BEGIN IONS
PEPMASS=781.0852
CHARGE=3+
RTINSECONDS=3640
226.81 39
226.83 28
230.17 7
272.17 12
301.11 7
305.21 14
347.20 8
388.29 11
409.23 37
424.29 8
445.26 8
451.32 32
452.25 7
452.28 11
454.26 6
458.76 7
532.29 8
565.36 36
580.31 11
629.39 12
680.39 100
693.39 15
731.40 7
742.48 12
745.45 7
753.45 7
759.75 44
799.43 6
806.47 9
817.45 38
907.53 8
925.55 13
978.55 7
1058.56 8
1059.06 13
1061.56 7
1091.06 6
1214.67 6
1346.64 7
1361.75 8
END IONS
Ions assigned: 451.32 y1, 565.36 y2, 680.39 y3, 817.45 y4, 409.23 y4 2+, 458.76 y5 2+, 532.29 y6 2+, 452.25 b1, 580.31 b2, 693.39 b3, 806.47 b4, 907.53 b5, 978.55 b6, 799.43 y4-H2O, 1346.64 y9-NH3, 629.39 b3-CH4SO, 742.48 b4-CH4SO, 1214.67 b9-CH4SO, 759.75 parent-CH4SO 3+, 301.11 int(QGD), 305.21 cleaved tag
Best match: (tmtpro)-M(ox)QILTAQGDFVHDNK(tmtpro), 0.99
Mods: a TMTpro tag on the N-terminus, oxidation on M1 and a TMTpro tag on K15
Molecular formula: C90[13C]14H167N23[15N]4O31S
Precursor mass error: -2.4 ppm
Share of listed intensity explained: 67%
From protein: Pyruvate carboxylase (Bd3578, Q6MHG7)
Protein's organism: Bdellovibrio bacteriovorus

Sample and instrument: Organism: Bdellovibrio bacteriovorus HD100. The sample: strain: HD100 and K-12 MG1655; material: cell pellet; genotype: wild type; medium: Ca/HEPES buffer. The protease here was trypsin. What were the spectra measured on? Orbitrap Fusion Lumos.